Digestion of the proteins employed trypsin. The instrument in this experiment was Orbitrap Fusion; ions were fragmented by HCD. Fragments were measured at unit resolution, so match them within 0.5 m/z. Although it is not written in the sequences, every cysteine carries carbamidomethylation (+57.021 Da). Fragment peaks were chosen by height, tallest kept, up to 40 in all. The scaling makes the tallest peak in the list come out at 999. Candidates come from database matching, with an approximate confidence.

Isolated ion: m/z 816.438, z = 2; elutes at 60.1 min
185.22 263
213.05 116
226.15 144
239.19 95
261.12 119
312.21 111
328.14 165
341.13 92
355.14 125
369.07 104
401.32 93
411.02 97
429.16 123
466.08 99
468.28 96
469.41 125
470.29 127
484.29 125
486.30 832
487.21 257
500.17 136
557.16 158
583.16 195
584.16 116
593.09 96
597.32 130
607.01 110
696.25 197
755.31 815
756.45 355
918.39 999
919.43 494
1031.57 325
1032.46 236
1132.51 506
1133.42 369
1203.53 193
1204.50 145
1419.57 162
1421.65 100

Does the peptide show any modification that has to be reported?
No, nothing to report.

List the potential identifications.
{"VLDTATIYPTAPQNK": "confident"}

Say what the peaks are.
y2 at 261.12, y4 at 486.30, y5 at 557.16, y7 at 755.31, y8 at 918.39, y9 at 1031.57, y10 at 1132.51, y11 at 1203.53, y13 at 1419.57, b2 at 213.05, b3 at 328.14, b4 at 429.16, b5 at 500.17, y7-H2O²⁺ at 369.07, b4-H2O at 411.02, b6-H2O at 583.16, b7-H2O at 696.25, a2 at 185.22, y4+i at 487.21, y7+i at 756.45, y8+i at 919.43, y9+i at 1032.46, y10+i at 1133.42, y11+i at 1204.50

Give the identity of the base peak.
The annotation at m/z 918.39 is y8, which stands for the last 8 residues (YPTAPQNK), charge 1+.

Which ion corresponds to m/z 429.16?
The peak at m/z 429.16 belongs to b4, i.e. the first 4 residues (VLDT), charge 1+.